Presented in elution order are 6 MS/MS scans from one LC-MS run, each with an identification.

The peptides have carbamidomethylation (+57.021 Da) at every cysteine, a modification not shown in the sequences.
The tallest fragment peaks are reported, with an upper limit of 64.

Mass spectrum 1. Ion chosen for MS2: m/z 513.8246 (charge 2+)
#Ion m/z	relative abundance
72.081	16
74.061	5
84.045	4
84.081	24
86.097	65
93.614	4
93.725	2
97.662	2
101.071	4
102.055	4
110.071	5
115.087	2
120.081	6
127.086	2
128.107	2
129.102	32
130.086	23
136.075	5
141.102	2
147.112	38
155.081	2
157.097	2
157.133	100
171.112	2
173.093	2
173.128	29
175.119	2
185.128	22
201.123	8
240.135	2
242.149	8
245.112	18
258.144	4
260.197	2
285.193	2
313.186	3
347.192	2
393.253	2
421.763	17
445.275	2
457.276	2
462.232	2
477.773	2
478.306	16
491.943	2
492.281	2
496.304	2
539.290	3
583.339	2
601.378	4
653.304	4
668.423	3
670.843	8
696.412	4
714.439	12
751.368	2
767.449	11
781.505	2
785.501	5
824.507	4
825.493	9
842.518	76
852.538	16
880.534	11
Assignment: AIGALRAGGIK
Match confidence: confident, 99%
Competing matches: nothing close
PTMs: none
Calculated monoisotopic mass: 1025.6346 Da
Precursor error: +0.1 ppm
Explained intensity: 72%
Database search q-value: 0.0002
Matched peaks:
- y1, 147.112
- y2, 260.197
- y5, 445.275
- y6, 601.378
- y8, 785.501
- y8++, 393.253
- y9, 842.518
- y9++, 421.763
- y10++, 478.306
- b2, 185.128
- b3, 242.149
- b4, 313.186
- b9, 767.449
- b10, 880.534
- y1-H2O, 129.102
- y1-NH3, 130.086
- y9-NH3, 825.493
- a2, 157.133
- a4, 285.193
- a10, 852.538
- int. IG, 171.112
- imm(K-NH3), 84.081
- imm(L/I), 86.097

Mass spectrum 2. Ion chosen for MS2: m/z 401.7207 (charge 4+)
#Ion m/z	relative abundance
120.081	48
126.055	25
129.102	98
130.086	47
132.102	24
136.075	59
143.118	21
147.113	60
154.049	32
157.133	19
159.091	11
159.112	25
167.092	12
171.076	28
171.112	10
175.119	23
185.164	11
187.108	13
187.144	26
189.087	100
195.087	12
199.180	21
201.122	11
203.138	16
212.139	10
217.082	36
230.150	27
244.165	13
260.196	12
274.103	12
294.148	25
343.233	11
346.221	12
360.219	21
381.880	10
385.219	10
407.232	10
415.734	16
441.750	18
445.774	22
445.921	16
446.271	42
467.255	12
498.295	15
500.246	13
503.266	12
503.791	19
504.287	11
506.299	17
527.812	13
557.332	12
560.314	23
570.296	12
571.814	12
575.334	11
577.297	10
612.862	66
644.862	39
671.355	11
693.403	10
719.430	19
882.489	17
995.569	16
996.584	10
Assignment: VSEGIVRGVHYLM(+15.99)K
Match confidence: fairly confident, 90%
Competing matches: nothing close
PTMs: oxidation on M13
Calculated monoisotopic mass: 1602.8552 Da
Precursor error: -0.9 ppm
Explained intensity: 35%
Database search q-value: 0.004
Matched peaks:
- y1, 147.113
- y2, 294.148
- y3, 407.232
- y4, 570.296
- y11++, 644.862
- b2, 187.108
- y1-H2O, 129.102
- y1-NH3, 130.086
- y2-CH4SO, 230.150
- y3-CH4SO, 343.233
- y4-CH4SO, 506.299
- y11-CH4SO++, 612.862
- a2, 159.112
- imm(Y), 136.075

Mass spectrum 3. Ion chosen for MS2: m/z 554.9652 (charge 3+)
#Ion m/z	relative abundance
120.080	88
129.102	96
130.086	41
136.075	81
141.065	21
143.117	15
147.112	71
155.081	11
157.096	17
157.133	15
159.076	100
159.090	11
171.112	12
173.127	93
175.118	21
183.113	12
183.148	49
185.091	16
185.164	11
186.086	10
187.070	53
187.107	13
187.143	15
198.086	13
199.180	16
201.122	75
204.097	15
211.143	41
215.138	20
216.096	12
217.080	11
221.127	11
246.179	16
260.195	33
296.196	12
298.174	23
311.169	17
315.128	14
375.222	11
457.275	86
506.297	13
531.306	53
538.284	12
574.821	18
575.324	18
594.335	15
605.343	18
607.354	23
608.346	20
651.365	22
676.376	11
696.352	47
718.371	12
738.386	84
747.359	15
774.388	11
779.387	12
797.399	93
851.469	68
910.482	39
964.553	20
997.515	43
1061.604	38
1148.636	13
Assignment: DAQSLSPLLSGHPNVK
Match confidence: confident, 99%
Competing matches: nothing close
PTMs: none
Calculated monoisotopic mass: 1661.8737 Da
Precursor error: +0.1 ppm
Explained intensity: 42%
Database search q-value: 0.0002
Matched peaks:
- y1, 147.112
- y2, 246.179
- y4, 457.275
- y5, 594.335
- y7, 738.386
- y8, 851.469
- y9, 964.553
- y10, 1061.604
- y10++, 531.306
- y11, 1148.636
- y11++, 574.821
- b2, 187.070
- b3, 315.128
- y1-H2O, 129.102
- y1-NH3, 130.086
- a2, 159.076
- int. LSP, 298.174
- int. PNV, 311.169
- y11++ 13C, 575.324

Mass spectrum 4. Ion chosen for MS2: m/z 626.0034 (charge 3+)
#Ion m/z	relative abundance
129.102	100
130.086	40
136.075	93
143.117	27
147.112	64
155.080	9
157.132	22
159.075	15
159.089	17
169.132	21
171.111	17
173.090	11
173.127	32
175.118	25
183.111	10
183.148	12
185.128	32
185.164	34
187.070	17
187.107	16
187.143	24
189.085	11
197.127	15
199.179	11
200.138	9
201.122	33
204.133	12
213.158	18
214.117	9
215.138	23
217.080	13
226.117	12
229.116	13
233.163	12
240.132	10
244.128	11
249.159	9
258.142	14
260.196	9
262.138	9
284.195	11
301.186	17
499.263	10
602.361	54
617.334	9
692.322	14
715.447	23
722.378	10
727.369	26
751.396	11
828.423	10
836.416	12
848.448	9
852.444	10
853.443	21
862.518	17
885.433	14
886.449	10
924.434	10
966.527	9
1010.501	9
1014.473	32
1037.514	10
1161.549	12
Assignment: GARVDLDTGEFIGERIK
Match confidence: confident, 99%
Competing matches: nothing close
PTMs: none
Calculated monoisotopic mass: 1874.9850 Da
Precursor error: +1.8 ppm
Explained intensity: 33%
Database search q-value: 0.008
Matched peaks:
- y1, 147.112
- y2, 260.196
- y5, 602.361
- y6, 715.447
- y7, 862.518
- b5, 499.263
- b7, 727.369
- b8, 828.423
- b9, 885.433
- b10, 1014.473
- b11, 1161.549
- y1-H2O, 129.102
- y1-NH3, 130.086
- y3-NH3++, 200.138

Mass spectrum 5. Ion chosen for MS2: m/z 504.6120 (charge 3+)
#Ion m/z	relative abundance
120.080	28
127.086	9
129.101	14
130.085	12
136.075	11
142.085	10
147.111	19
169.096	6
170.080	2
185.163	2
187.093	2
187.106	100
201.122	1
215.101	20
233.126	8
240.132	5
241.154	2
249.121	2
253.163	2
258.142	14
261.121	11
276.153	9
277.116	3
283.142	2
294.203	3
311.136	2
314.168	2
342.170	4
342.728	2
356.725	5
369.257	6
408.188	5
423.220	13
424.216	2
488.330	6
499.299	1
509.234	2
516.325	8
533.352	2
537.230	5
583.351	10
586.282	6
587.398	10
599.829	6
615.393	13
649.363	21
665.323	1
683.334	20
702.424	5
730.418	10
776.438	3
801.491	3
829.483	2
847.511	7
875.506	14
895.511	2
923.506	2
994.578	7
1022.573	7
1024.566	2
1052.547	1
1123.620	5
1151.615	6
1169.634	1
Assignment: DVVIRFVPYFEK
Match confidence: confident, 99%
Competing matches: nothing close
PTMs: none
Calculated monoisotopic mass: 1510.8184 Da
Precursor error: -2.8 ppm
Explained intensity: 73%
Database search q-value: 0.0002
Matched peaks:
- y1, 147.111
- y2, 276.153
- y3, 423.220
- y4, 586.282
- y5, 683.334
- y5++, 342.170
- y9++, 599.829
- y10++, 649.363
- b2, 215.101
- b3, 314.168
- b5, 583.351
- b6, 730.418
- b7, 829.483
- y1-H2O, 129.101
- y1-NH3, 130.085
- y2-H2O, 258.142
- y5-H2O, 665.323
- a2, 187.106
- a6, 702.424
- a7, 801.491
- int. PY-CO, 233.126
- int. FE-CO, 249.121
- int. PY, 261.121
- int. FE, 277.116
- int. YF-CO, 283.142
- int. YF, 311.136
- int. VIR, 369.257
- int. PYF, 408.188
- int. VIRF, 516.325
- int. PYFE, 537.230
- imm(F), 120.080
- imm(Y), 136.075

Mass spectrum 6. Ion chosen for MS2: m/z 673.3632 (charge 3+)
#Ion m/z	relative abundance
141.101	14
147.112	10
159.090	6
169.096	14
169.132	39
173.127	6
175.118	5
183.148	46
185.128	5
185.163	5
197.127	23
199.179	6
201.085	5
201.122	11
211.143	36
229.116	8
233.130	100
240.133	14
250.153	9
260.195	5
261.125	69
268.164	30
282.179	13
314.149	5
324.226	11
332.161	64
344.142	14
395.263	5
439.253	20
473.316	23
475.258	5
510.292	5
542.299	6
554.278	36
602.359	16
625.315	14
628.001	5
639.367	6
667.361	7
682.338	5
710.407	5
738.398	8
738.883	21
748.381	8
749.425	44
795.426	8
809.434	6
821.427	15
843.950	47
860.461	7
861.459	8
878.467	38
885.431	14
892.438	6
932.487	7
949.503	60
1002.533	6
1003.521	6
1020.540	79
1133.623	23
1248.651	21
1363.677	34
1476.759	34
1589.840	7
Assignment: M(+15.99)IAPILDDIAAEFEGRLK
Match confidence: fairly confident, 90%
Competing matches: nothing close
PTMs: oxidation on M1
Calculated monoisotopic mass: 2017.0554 Da
Precursor error: +6.1 ppm
Explained intensity: 85%
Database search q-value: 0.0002
Matched peaks:
- y1, 147.112
- y2, 260.195
- y4, 473.316
- y5, 602.359
- y6, 749.425
- y7, 878.467
- y8, 949.503
- y8++, 475.258
- y9, 1020.540
- y10, 1133.623
- y11, 1248.651
- y12, 1363.677
- y12++, 682.338
- y13, 1476.759
- y13++, 738.883
- y14, 1589.840
- y14++, 795.426
- y15++, 843.950
- b2, 261.125
- b3, 332.161
- b5, 542.299
- b8, 885.431
- y7-H2O, 860.461
- y9-H2O, 1002.533
- y9-NH3, 1003.521
- b2-CH4SO, 197.127
- b3-CH4SO, 268.164
- b3-H2O, 314.149
- a2, 233.130
- int. AP-CO, 141.101
- int. AP, 169.096
- int. PI-CO, 183.148
- int. IA, 185.128
- int. AE, 201.085
- int. LD-CO, 201.122
- int. PI, 211.143
- int. LD, 229.116
- int. IAP, 282.179
- int. PIL, 324.226
- int. LDD, 344.142
- int. IAPI, 395.263
- int. PILD, 439.253
- int. PILDD, 554.278
- int. PILDDI, 667.361

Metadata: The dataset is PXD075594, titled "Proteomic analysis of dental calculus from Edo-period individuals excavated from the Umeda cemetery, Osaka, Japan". Conditions of this sample: organism: Homo sapiens; material: dental calculus (archaeological). The peptides result from digestion with trypsin. Spectra were recorded on Q Exactive Plus using HCD fragmentation.